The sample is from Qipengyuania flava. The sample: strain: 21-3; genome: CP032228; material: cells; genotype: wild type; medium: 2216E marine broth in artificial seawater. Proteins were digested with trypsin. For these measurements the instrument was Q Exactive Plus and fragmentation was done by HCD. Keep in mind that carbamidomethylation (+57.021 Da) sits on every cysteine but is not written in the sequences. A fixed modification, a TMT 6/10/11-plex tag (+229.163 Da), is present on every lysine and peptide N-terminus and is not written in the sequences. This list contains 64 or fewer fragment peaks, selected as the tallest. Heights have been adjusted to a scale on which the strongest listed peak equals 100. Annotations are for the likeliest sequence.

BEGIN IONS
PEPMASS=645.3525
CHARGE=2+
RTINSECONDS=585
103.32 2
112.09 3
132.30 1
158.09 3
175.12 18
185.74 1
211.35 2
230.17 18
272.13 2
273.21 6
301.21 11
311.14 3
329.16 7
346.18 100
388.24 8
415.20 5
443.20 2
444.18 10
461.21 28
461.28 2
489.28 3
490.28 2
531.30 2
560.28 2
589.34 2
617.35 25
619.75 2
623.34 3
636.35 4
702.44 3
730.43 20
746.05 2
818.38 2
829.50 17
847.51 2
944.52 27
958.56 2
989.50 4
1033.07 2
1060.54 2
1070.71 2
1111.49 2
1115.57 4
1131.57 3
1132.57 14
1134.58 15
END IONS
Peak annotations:
mz,ion
112.09,Imm-R-NH3
158.09,y1-NH3
175.12,y1
230.17,intact tag
272.13,y2-NH3
273.21,a1
301.21,b1
329.16,y3-NH3
346.18,y3
388.24,b2
443.20,y4-H2O
444.18,y4-NH3
461.21,y4
489.28,b3
560.28,y5
617.35,b4
636.35,p-H2O++
702.44,a5
730.43,b5
829.50,b6
944.52,b7
989.50,y9
1115.57,b9
Proposed peptide: ASTQIVN(+0.98)GNR
Estimated confidence: firm
Competing matches: none
PTMs: deamidation on N7 | Chemical formula: C50[13C]4H93N16[15N]O19 | Theoretical neutral mass: 1288.6938 Da | Matched intensity: 81% | Observed mass: 1288.690 Da | Order taken from the database: G8-N9